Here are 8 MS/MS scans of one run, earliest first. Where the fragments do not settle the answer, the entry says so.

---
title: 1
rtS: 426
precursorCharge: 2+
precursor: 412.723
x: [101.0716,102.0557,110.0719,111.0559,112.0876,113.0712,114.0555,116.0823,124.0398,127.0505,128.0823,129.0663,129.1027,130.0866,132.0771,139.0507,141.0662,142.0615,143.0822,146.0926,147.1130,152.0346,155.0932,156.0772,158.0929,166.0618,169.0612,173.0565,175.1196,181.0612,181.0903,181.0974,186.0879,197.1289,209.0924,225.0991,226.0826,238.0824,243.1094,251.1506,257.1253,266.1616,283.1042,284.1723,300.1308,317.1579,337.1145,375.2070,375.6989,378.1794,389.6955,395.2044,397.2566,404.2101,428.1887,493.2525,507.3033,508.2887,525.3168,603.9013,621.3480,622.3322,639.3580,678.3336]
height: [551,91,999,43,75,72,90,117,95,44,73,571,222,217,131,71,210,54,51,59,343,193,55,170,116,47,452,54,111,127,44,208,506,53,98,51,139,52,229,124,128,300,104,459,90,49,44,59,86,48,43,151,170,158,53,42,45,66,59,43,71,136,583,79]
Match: GQNQIHK, probability 99%
Annotated peaks: 101.0716 = Imm-Q | 110.0719 = Imm-H | 129.1027 = y1-H2O | 130.0866 = y1-NH3 | 147.1130 = y1 | 158.0929 = a2 | 169.0612 = b2-NH3 | 186.0879 = b2 | 243.1094 = internal QN | 251.1506 = internal IH | 266.1616 = y2-H2O | 283.1042 = b3-NH3 | 284.1723 = y2 | 300.1308 = b3 | 375.6989 = y6-NH3 2+ | 397.2566 = y3 | 404.2101 = precursor-NH3 2+ | 428.1887 = b4 | 493.2525 = internal NQIH | 507.3033 = y4-H2O | 508.2887 = y4-NH3 | 525.3168 = y4 | 622.3322 = y5-NH3 | 639.3580 = y5 | 678.3336 = b6

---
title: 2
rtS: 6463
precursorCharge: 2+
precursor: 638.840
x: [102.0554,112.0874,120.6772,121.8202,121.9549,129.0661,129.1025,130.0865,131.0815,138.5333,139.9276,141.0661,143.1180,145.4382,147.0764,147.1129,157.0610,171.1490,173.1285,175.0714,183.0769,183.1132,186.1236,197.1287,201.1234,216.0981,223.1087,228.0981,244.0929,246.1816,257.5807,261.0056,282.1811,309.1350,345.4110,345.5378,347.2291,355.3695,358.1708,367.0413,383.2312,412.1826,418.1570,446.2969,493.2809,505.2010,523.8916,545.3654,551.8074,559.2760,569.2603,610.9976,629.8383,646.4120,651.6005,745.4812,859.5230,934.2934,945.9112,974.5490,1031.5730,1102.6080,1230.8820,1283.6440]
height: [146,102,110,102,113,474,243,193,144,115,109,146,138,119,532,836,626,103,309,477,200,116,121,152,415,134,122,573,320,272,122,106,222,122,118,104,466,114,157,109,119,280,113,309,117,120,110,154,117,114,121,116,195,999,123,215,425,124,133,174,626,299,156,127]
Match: SSAGDNVTVVTVK, probability 99%
Annotated peaks: 129.0661 = internal AG | 129.1025 = y1-H2O | 130.0865 = y1-NH3 | 147.0764 = a2 | 147.1129 = y1 | 157.0610 = b2-H2O | 173.1285 = internal VT-CO | 175.0714 = b2 | 183.1132 = internal VT-H2O | 201.1234 = internal VT | 216.0981 = internal SAG | 228.0981 = b3-H2O | 244.0929 = internal AGD | 246.1816 = y2 | 347.2291 = y3 | 418.1570 = b5 | 446.2969 = y4 | 545.3654 = y5 | 551.8074 = y11 2+ | 629.8383 = precursor-H2O 2+ | 646.4120 = y6 | 745.4812 = y7 | 859.5230 = y8 | 974.5490 = y9 | 1031.5730 = y10 | 1102.6080 = y11

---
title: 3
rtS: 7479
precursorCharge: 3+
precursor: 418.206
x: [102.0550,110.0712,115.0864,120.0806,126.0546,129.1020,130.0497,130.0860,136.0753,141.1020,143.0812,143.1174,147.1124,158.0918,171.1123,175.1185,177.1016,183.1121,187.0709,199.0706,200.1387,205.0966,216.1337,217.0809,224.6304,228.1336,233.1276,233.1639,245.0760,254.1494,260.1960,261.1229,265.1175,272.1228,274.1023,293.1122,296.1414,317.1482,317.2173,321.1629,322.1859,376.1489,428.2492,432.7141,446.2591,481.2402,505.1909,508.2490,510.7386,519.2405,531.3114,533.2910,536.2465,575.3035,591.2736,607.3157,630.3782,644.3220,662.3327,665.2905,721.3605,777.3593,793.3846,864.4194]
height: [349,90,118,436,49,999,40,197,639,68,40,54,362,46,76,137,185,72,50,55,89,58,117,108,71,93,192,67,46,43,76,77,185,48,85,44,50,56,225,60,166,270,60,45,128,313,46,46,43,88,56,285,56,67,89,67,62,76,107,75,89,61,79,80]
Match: SKPYDESEGLK, probability 99%
Annotated peaks: 102.0550 = Imm-E | 129.1020 = y1-H2O | 130.0860 = y1-NH3 | 136.0753 = Imm-Y | 147.1124 = y1 | 216.1337 = b2 | 260.1960 = y2 | 274.1023 = internal SEG | 296.1414 = b5 2+ | 317.2173 = y3 | 376.1489 = internal PYD | 428.2492 = y4-H2O | 446.2591 = y4 | 505.1909 = internal PYDE | 519.2405 = y9 2+ | 533.2910 = y5 | 591.2736 = b5 | 644.3220 = y6-H2O | 662.3327 = y6 | 777.3593 = y7

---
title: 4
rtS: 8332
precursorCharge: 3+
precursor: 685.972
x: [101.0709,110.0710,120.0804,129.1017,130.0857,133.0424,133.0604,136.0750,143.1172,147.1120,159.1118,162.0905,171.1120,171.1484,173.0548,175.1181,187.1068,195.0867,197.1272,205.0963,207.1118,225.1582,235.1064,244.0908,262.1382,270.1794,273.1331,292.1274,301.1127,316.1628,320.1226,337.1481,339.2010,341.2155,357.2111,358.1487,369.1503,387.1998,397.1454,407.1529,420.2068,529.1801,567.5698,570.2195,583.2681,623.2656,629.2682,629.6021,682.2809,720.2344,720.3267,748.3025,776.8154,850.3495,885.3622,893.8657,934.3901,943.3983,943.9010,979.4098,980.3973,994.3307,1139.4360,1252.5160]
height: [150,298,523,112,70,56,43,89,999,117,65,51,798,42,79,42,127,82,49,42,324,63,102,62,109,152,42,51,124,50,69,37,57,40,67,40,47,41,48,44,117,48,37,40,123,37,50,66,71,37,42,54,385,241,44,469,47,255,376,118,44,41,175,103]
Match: AVVSFGDQLC(+57.02)SDGHYSADK, probability 99%
Annotated peaks: 101.0709 = Imm-Q | 110.0710 = Imm-H | 120.0804 = Imm-F | 129.1017 = y1-H2O | 130.0857 = y1-NH3 | 133.0424 = Imm-C(cam) | 136.0750 = Imm-Y | 143.1172 = a2 | 147.1120 = y1 | 159.1118 = internal VS-CO | 171.1120 = b2 | 173.0548 = internal GD | 187.1068 = internal VS | 195.0867 = internal GH | 205.0963 = internal FG | 207.1118 = internal SF-CO | 235.1064 = internal SF | 244.0908 = internal DQ | 262.1382 = y2 | 270.1794 = b3 | 292.1274 = internal SFG | 301.1127 = internal GDQ | 320.1226 = internal FGD | 339.2010 = b4-H2O | 357.2111 = b4 | 358.1487 = internal GHY | 397.1454 = internal SDGH | 407.1529 = internal SFGD | 420.2068 = y4 | 570.2195 = y10 2+ | 583.2681 = y5 | 629.2682 = y17 3+ | 629.6021 = y17 3+ 13C | 682.2809 = y12-NH3 2+ | 720.3267 = y6 | 748.3025 = y13 2+ | 776.8154 = y14 2+ | 850.3495 = y15 2+ | 893.8657 = y16 2+ | 934.3901 = y17-H2O 2+ | 943.3983 = y17 2+ | 943.9010 = y17 2+ 13C | 979.4098 = y9 | 1139.4360 = y10 | 1252.5160 = y11

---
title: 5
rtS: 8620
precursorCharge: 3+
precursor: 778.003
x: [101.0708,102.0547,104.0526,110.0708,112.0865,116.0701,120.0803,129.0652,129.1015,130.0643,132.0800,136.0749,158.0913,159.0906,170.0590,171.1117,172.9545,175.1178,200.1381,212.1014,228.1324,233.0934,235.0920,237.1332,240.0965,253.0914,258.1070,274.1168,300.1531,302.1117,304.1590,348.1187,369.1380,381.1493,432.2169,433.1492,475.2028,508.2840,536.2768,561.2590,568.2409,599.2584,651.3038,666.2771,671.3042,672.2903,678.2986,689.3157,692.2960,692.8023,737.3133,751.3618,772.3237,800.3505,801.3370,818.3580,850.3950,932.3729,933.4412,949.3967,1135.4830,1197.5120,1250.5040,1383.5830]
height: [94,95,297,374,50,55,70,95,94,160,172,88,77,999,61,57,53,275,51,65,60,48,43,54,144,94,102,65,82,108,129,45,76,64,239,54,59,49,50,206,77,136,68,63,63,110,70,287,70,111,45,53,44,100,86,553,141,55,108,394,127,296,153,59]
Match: SQM(+15.99)ITQEDYDFITSYEMSK, probability 45% / SQMITQEDYDFITSYEM(+15.99)SK, probability 15%
Annotated peaks, assuming the first: 101.0708 = Imm-Q | 102.0547 = Imm-E | 104.0526 = Imm-M | 120.0803 = Imm-F | 129.1015 = y1-H2O | 136.0749 = Imm-Y | 772.3237 = precursor-NH3 3+ | 932.3729 = b8-NH3 | 949.3967 = b8

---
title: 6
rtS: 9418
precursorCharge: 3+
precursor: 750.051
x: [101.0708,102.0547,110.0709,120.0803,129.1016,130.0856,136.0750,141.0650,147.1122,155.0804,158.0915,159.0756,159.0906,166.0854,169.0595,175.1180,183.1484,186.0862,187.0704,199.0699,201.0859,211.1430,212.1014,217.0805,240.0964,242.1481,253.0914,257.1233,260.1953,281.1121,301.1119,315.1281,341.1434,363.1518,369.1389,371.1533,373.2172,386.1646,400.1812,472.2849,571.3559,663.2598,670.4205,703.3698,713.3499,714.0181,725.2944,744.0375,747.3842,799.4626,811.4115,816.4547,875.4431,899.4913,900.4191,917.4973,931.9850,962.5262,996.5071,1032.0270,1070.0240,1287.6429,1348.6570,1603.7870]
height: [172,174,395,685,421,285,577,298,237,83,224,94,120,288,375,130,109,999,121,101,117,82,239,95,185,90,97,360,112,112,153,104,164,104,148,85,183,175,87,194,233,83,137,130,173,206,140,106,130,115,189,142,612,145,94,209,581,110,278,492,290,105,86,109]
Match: ANAEIQQWQTRFESEGLLK, probability 90%
Annotated peaks: 101.0708 = Imm-Q | 102.0547 = Imm-E | 120.0803 = Imm-F | 129.1016 = y1-H2O | 130.0856 = y1-NH3 | 147.1122 = y1 | 158.0915 = a2 | 159.0756 = internal EG-CO | 159.0906 = Imm-W | 169.0595 = b2-NH3 | 186.0862 = b2 | 187.0704 = internal EG | 199.0699 = internal ES-H2O | 201.0859 = internal AE | 217.0805 = internal ES | 240.0964 = b3-NH3 | 242.1481 = internal IQ | 257.1233 = b3 | 260.1953 = y2 | 315.1281 = internal NAE | 369.1389 = b4-NH3 | 386.1646 = b4 | 744.0375 = precursor-H2O 3+ | 747.3842 = y12 2+ | 811.4115 = y13 2+ | 875.4431 = y14 2+ | 931.9850 = y15 2+ | 996.5071 = y16 2+ | 1032.0270 = y17 2+

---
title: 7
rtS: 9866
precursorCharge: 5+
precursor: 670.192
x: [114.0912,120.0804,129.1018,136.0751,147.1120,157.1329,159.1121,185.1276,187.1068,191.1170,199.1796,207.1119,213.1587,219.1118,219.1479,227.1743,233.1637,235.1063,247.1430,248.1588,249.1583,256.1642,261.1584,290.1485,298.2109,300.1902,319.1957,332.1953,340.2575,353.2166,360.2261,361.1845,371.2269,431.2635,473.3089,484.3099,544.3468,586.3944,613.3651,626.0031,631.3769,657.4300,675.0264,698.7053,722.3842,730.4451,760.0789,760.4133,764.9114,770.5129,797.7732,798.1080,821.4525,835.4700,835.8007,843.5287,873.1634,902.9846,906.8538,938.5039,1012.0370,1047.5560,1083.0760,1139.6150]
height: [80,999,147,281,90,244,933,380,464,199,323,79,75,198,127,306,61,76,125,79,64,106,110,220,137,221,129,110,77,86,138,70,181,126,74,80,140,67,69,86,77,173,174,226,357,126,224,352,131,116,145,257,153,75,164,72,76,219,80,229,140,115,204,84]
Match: SVIAIFVLLLIAAFAYLNFAKLRHEVDATK, probability 99%
Annotated peaks: 120.0804 = Imm-F | 129.1018 = y1-H2O | 136.0751 = Imm-Y | 147.1120 = y1 | 157.1329 = internal IA-CO | 159.1121 = a2 | 185.1276 = internal IA | 187.1068 = b2 | 191.1170 = internal AF-CO | 199.1796 = internal LL-CO | 207.1119 = internal AY-CO | 213.1587 = internal VI | 219.1118 = internal AF | 219.1479 = internal FV-CO | 227.1743 = internal LL | 233.1637 = internal IF-CO | 235.1063 = internal AY | 247.1430 = internal FV | 248.1588 = y2 | 256.1642 = internal IAA | 261.1584 = internal IF | 290.1485 = internal AAF | 298.2109 = internal IAI | 300.1902 = b3 | 319.1957 = y3 | 332.1953 = internal AIF | 340.2575 = internal LLL | 353.2166 = b4-H2O | 360.2261 = internal IFV | 361.1845 = internal AAFA | 371.2269 = b4 | 431.2635 = internal AIFV | 473.3089 = internal IFVL | 484.3099 = b5 | 613.3651 = b6-H2O | 626.0031 = y16 3+ | 631.3769 = b6 | 675.0264 = y17 3+ | 698.7053 = y18 3+ | 722.3842 = y19 3+ | 730.4451 = b7 | 760.0789 = y20 3+ | 760.4133 = y20 3+ 13C | 764.9114 = y13 2+ | 797.7732 = y21 3+ | 798.1080 = y21 3+ 13C | 821.4525 = y14 2+ | 835.4700 = y22 3+ | 835.8007 = y22 3+ 13C | 843.5287 = b8 | 873.1634 = y23 3+ | 902.9846 = y15 2+ | 938.5039 = y16 2+ | 1012.0370 = y17 2+ | 1047.5560 = y18 2+ | 1083.0760 = y19 2+ | 1139.6150 = y20 2+

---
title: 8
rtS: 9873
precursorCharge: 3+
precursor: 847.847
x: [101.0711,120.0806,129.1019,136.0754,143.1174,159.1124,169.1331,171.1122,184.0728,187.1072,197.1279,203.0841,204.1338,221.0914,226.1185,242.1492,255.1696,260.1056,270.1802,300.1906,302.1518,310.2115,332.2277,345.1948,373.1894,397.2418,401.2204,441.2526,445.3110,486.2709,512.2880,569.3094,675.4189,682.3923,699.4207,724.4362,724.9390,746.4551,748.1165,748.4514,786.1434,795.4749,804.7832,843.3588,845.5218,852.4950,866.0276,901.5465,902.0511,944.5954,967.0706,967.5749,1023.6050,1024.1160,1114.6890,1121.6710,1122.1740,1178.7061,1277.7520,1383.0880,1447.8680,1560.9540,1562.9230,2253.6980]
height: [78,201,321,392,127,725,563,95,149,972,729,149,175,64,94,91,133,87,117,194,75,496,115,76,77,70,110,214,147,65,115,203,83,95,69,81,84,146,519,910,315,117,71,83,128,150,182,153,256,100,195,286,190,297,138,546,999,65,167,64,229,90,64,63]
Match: SVIPVIMAGIIGIYGLVVAMVLKGK, probability 99%
Annotated peaks: 129.1019 = y1-H2O | 136.0754 = Imm-Y | 159.1124 = a2 | 187.1072 = b2 | 204.1338 = y2 | 242.1492 = internal AGI | 260.1056 = internal MAG | 270.1802 = internal GLV | 300.1906 = b3 | 302.1518 = internal VAM | 310.2115 = internal VIP | 332.2277 = y3 | 373.1894 = internal IMAG | 397.2418 = b4 | 401.2204 = internal VVAM | 441.2526 = internal PVIM | 445.3110 = y4 | 512.2880 = internal PVIMA | 569.3094 = internal PVIMAG | 675.4189 = y6 | 724.4362 = y14 2+ | 724.9390 = y14 2+ 13C | 746.4551 = y7 | 748.1165 = y22 3+ | 748.4514 = y22 3+ 13C | 845.5218 = y8 | 866.0276 = y17 2+ | 901.5465 = y18 2+ | 902.0511 = y18 2+ 13C | 944.5954 = y9 | 967.0706 = y19 2+ | 967.5749 = y19 2+ 13C | 1023.6050 = y20 2+ | 1114.6890 = y11 | 1121.6710 = y22 2+ | 1122.1740 = y22 2+ 13C | 1277.7520 = y12 | 1447.8680 = y14 | 1560.9540 = y15

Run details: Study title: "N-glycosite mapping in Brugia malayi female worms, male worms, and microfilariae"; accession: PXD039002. The biological material was derived from Brugia malayi. Protein digestion was performed with trypsin. The mass spectrometer used for acquisition was Q Exactive.